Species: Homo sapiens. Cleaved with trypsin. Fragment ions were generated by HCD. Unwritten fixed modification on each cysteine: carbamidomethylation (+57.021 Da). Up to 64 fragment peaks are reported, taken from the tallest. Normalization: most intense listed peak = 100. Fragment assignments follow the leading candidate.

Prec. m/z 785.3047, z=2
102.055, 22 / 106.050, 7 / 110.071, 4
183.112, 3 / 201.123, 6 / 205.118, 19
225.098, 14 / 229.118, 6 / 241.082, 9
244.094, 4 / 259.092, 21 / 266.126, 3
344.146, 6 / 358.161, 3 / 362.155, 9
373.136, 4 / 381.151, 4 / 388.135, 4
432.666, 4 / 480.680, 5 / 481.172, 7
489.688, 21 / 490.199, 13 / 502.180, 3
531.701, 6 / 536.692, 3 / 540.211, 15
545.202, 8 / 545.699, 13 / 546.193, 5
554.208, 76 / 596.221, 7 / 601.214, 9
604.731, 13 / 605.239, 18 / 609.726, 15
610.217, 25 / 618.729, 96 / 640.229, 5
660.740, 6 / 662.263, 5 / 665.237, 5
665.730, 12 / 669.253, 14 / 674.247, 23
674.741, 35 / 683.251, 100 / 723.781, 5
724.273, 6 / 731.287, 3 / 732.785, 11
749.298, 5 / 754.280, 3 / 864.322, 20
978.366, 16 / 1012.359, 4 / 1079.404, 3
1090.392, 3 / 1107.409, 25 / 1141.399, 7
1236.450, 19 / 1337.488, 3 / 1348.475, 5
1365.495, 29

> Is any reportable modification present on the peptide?
None.

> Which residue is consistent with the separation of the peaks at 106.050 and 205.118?
The spacing comes out at 99.068. That corresponds to valine (V), residue mass 99.068.

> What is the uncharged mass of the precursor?
1568.595 Da, found by subtracting 1.00728 from the m/z and multiplying the difference by 2.

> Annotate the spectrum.
y1 (106.050) | y2 (205.118) | b2 (225.098) | b3 (362.155) | b5 (605.239) | b6 (662.263) | b7 (749.298) | b8 (864.322) | b8 2+ (432.666) | b9 (978.366) | b9 2+ (489.688) | b10 (1107.409) | b10 2+ (554.208) | b11 (1236.450) | b11 2+ (618.729) | b12 (1365.495) | b12 2+ (683.251) | b13 2+ (732.785) | b3-H2O (344.146) | b7-H2O (731.287) | b9-H2O 2+ (480.680) | b9-NH3 2+ (481.172) | b10-NH3 (1090.392) | b10-H2O 2+ (545.202) | b10-NH3 2+ (545.699) | b11-H2O 2+ (609.726) | b11-NH3 2+ (610.217) | b12-NH3 (1348.475) | b12-H2O 2+ (674.247) | b12-NH3 2+ (674.741) | b13-H2O 2+ (723.781) | b13-NH3 2+ (724.273) | int EV-CO (201.123) | int EV (229.118) | int EE-H2O (241.082) | int QD (244.094) | int EE (259.092) | int HQ (266.126) | int EEV (358.161) | int NEE (373.136) | int HQD (381.151) | int EEE (388.135) | int NEEE (502.180) | E immonium (102.055) | H immonium (110.071)

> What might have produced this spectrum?
SHHQDGSDNEEEVS
Confidence: near certain